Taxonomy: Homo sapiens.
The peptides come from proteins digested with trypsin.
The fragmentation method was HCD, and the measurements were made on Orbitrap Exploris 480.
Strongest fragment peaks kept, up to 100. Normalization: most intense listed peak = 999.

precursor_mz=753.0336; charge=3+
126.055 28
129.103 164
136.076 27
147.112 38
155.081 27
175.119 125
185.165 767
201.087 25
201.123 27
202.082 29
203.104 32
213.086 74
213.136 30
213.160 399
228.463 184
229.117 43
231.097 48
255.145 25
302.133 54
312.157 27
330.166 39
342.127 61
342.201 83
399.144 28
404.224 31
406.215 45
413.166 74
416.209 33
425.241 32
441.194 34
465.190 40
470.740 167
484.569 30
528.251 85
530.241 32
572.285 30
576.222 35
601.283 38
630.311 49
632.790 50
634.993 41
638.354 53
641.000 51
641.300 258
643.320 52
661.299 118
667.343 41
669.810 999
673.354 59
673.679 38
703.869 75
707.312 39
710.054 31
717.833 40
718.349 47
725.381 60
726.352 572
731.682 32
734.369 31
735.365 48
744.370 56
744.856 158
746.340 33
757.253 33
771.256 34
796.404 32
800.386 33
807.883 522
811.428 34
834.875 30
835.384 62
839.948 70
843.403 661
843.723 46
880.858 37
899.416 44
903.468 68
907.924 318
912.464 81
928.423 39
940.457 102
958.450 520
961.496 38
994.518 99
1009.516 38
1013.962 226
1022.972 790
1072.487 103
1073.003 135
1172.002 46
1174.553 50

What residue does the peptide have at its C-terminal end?
Arginine, written R.

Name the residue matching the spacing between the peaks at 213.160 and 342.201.
Delta = 129.041; match: glutamate (E) (residue mass 129.043).

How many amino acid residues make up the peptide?
Number of residues: 21.

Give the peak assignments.
y1 +R 175.119, y8 811.428, y8 2+ 406.215, y9 2+ +E 470.740, y10 2+ +D 528.251, y12 2+ +PE 641.300, y13 2+ +G 669.810, y14 2+ +L 726.352, y15 2+ +Y 807.883, y16 2+ +A 843.403, y17 2+ +E 907.924, y18 2+ +T 958.450, y19 2+ +E 1022.972, b2 +IV 213.160, b3 +E 342.201, b5 +TE 572.285, y12-NH3 2+ 632.790, y13-NH3 2+ 661.299, y14-NH3 2+ 717.833, y17-NH3 2+ 899.416, y19-H2O 2+ 1013.962, b4-H2O 425.241, a2 185.165, int. GP 155.081, int. EA 201.087, int. VE-CO 201.123, int. ET-CO 203.104, int. ET-H2O 213.086, int. VE 229.117, int. ET 231.097, int. TEA 302.133, int. VET-H2O 312.157, int. VET 330.166, int. PED 342.127, imm(Y) 136.076

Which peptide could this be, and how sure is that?
IVETEAYLGPEDEAAHSRGGR (prob. 0.99)

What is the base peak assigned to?
It is y13 2+ at m/z 669.810: the last 13 residues (GPEDEAAHSRGGR), charge 2+.

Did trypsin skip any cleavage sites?
1 missed, following R18.

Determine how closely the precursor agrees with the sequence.
The computed m/z is 753.0330; the error is therefore +0.8 ppm.